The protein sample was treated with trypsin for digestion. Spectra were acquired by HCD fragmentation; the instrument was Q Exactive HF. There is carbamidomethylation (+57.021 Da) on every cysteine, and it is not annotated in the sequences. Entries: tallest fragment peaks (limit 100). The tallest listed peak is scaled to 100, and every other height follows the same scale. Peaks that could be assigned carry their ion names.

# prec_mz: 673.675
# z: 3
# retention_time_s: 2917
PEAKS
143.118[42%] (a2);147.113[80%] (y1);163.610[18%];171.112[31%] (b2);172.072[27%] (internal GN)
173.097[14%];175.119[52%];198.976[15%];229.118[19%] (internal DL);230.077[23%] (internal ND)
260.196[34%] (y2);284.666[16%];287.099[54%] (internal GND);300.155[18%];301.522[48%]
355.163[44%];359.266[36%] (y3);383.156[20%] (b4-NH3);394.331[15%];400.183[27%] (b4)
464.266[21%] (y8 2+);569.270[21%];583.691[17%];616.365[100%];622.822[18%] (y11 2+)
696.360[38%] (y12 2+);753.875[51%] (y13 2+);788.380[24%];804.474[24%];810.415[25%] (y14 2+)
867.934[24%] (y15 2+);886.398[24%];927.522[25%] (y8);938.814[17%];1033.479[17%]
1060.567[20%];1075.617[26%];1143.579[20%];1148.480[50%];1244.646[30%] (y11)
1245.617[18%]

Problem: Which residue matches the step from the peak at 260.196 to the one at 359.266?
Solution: The gap amounts to 99.070; the matching residue is valine (V) at residue mass 99.068.

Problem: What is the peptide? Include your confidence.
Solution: LGNDLDFTTDARPEDVLK
Confidence in the match: 0.99